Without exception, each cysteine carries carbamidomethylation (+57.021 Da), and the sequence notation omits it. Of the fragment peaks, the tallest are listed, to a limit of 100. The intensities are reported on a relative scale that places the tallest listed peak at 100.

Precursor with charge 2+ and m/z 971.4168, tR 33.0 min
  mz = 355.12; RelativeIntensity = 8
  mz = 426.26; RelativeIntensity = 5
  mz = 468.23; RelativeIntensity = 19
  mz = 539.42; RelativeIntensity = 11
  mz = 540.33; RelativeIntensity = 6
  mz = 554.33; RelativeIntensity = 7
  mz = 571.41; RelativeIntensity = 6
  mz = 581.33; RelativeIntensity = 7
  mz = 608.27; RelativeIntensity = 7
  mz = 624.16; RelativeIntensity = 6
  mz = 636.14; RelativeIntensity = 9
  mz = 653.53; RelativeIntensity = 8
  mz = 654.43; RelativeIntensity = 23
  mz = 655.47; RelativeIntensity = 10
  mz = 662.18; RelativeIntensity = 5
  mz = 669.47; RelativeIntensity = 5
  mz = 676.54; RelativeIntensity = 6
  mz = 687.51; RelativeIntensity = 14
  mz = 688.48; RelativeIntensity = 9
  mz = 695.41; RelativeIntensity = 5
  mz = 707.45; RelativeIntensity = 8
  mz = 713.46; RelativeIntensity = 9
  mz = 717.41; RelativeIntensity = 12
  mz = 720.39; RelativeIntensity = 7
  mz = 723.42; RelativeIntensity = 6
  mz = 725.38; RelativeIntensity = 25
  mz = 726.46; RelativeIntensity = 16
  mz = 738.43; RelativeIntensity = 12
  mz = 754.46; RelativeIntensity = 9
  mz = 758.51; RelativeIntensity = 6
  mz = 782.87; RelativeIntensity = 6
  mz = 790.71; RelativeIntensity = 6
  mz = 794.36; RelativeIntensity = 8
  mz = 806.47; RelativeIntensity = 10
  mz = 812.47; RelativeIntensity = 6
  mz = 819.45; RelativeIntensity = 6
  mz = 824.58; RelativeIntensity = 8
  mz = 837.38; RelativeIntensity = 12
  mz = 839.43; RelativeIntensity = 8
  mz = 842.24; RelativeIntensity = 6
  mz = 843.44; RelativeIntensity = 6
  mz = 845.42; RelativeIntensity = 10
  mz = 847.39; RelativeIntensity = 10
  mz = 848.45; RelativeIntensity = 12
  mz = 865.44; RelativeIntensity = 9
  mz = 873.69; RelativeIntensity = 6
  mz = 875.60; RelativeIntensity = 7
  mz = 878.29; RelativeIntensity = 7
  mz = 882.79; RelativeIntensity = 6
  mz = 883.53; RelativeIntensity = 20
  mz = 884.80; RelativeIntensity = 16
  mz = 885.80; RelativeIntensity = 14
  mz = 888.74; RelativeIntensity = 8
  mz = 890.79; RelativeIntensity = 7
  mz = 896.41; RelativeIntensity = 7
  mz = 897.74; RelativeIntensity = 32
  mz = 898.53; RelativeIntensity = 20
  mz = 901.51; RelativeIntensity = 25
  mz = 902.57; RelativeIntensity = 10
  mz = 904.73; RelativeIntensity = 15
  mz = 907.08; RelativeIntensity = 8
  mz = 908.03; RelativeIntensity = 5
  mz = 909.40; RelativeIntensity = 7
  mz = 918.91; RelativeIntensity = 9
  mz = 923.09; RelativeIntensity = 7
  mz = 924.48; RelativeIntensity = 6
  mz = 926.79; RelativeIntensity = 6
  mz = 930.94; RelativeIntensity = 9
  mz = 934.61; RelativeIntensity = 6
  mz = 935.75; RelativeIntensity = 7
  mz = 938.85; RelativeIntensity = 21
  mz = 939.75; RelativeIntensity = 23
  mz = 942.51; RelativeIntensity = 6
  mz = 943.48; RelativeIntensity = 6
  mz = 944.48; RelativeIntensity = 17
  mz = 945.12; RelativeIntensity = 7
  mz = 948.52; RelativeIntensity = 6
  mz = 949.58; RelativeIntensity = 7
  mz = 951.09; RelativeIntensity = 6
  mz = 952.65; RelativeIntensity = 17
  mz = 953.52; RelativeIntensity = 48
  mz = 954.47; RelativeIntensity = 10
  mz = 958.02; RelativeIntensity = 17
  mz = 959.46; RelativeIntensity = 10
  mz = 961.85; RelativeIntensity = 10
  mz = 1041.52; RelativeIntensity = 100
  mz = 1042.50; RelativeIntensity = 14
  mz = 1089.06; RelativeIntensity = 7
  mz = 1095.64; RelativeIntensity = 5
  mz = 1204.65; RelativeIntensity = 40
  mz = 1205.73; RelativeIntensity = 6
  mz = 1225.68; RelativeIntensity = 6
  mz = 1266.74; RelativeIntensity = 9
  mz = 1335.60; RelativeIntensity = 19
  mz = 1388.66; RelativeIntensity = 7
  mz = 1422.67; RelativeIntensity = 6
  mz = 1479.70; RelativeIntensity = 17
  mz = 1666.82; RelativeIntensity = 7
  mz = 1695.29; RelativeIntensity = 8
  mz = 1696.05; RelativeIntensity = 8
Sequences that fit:
  M(+15.99)VSEGSMYPVQYYDEK (prob. 99%)
Mods: oxidation on M1; Molecular formula: C85H124N18O30S2; Calculated mass: 1940.8172 Da; Intensity explained: 32%; Bonds covered: 12 of 15; Source protein: Uncharacterized protein YbyB (ybyB, O31441); Protein positions: 69-84; Observed mass: 1940.819 Da; Stretches of unproven order: S3-E4, Y13-D14, E15-K16
Fragment matches: 554.33 is y4, 717.41 is y5, 845.42 is y6, 944.48 is y7, 1041.52 is y8, 1204.65 is y9, 1335.60 is y10, 1422.67 is y11, 1479.70 is y12, 848.45 is y14^2, 897.74 is y15^2, 738.43 is b7, 901.51 is b8, 1225.68 is b11, 1388.66 is b12, 1666.82 is b14, 839.43 is y14-H2O^2, 720.39 is b7-H2O, 902.57 is b8 isotope, 1042.50 is y8 isotope, 1205.73 is y9 isotope

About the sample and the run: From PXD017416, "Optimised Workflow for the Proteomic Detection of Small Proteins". Species of origin: Bacillus subtilis subsp. subtilis str. 168. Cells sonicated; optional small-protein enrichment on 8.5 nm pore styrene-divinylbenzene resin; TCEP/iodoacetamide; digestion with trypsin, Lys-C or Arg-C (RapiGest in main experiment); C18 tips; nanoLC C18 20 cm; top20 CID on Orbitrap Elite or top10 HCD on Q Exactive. Digestion enzyme: trypsin. Fragmentation was done with CID. Fragment tolerance: 0.5 m/z.